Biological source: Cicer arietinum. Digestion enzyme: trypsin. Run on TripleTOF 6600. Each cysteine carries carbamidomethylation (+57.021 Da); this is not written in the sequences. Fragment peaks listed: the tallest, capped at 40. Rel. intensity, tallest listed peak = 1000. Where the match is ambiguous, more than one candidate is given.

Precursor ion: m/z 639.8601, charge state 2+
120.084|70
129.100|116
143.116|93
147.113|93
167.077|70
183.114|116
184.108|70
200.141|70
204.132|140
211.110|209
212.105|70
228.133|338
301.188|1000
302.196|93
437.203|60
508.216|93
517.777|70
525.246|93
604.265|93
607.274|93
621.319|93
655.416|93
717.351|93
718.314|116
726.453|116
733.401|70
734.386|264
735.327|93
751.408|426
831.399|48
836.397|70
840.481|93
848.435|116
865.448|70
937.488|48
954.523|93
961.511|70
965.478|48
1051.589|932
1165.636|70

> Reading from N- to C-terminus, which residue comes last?
Lysine (K).

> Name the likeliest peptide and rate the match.
INPNNAQLLPGK (confident)

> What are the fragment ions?
147.11 y1, 204.13 y2, 301.19 y3, 655.42 y6, 726.45 y7, 840.48 y8, 954.52 y9, 1051.59 y10, 1165.64 y11, 228.13 b2, 865.45 b8, 517.78 y10-NH3 2+, 211.11 b2-NH3, 607.27 b6-NH3, 848.44 b8-NH3, 961.51 b9-NH3, 200.14 a2

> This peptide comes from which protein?
Non-specific lipid-transfer protein (LOC101492632, A0A1S2Z3T1), residues 85 to 96.

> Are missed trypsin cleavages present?
No missed sites.

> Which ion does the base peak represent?
mz=301.188; ion=y3; description=the last 3 residues (PGK), charge 1+